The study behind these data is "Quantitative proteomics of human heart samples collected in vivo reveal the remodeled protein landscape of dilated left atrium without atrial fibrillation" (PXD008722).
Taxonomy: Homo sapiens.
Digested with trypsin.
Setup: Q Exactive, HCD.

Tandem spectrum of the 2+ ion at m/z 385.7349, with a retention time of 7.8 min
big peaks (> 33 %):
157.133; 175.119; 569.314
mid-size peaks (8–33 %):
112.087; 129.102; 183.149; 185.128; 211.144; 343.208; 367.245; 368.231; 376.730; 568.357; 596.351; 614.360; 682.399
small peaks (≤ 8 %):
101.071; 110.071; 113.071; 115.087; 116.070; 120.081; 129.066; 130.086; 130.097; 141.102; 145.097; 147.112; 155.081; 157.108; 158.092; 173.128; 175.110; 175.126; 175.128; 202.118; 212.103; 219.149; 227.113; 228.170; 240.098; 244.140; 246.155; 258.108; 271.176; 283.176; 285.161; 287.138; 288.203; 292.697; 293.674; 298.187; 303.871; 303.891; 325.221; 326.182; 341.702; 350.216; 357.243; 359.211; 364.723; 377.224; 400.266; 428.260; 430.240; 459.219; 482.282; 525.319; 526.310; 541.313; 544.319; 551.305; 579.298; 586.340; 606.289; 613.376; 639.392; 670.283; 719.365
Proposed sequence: LARSPAR, fairly high, 90% or ALRSPAR, very low, 10%
The order of two neighbouring residues is in doubt.
Theoretical neutral mass: 769.4559 Da
Share of listed intensity explained: 61%
Backbone bonds with an ion: 5 of 6
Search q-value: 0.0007
Precursor neutral mass: 769.455 Da
Peak annotations, taking the likeliest candidate: 175.119 y1, 246.155 y2, 343.208 y3, 430.240 y4, 586.340 y5, 293.674 y5++, 185.128 b2, 428.260 b4, 596.351 b6, 157.108 y1-H2O, 158.092 y1-NH3, 326.182 y3-NH3, 569.314 y5-NH3, 285.161 y5-NH3++, 157.133 a2, 400.266 a4, 568.357 a6, 376.730 precursor-H2O++, 377.224 precursor-NH3++, 244.140 int RS, 112.087 immonium R-NH3